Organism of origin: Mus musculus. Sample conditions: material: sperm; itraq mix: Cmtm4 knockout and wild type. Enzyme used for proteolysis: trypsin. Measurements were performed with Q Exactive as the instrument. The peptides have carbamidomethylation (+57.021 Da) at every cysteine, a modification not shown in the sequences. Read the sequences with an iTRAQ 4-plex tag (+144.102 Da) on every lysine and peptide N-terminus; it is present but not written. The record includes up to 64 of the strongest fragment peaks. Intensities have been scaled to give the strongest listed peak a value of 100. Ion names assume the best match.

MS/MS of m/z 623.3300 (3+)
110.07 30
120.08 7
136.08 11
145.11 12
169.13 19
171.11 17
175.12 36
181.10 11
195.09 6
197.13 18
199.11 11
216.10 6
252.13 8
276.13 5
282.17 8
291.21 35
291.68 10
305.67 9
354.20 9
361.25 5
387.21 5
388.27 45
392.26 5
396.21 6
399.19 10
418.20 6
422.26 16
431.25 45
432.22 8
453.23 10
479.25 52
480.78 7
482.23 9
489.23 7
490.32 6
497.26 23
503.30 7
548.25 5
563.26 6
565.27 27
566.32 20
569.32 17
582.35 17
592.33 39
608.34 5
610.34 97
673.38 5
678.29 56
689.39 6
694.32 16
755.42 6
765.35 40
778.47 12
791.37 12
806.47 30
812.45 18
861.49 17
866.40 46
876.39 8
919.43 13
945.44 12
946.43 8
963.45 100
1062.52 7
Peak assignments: 175.12 [y1 +R], 418.20 [y3 +QD], 565.27 [y4 +F], 694.32 [y5 +E], 765.35 [y6 +A], 866.40 [y7 +T], 963.45 [y8 +P], 482.23 [y8^2], 1062.52 [y9 +V], 282.17 [b1 +H], 396.21 [b3 +GG], 497.26 [b4 +T], 610.34 [b5 +I], 305.67 [b5^2], 354.20 [b6^2 +P], 806.47 [b7 +V], 548.25 [y4-NH3], 945.44 [y8-H2O], 946.43 [y8-NH3], 479.25 [b4-H2O], 592.33 [b5-H2O], 689.39 [b6-H2O], 582.35 [a5], 778.47 [a7], 169.13 [internal PV-CO], 171.11 [internal PT-CO], 181.10 [internal PT-H2O], 197.13 [internal PV], 199.11 [internal PT], 216.10 [internal GGT], 276.13 [internal FQ], 399.19 [internal PTAE], 110.07 [imm. H], 120.08 [imm. F], 145.11 [whole tag]
Proposed peptides:
1. HGGTIPVVPTAEFQDR, probability 99%
PTMs: only the fixed ones; Chemical formula: C80[13C]3H130N23[15N]O25; Calculated mass: 1866.9710 Da; Precursor mass error: -1.5 ppm; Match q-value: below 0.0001; Protein: Glutamate dehydrogenase 1, mitochondrial (Glud1, P26443); Order not fixed by the main ion series: Q14-D15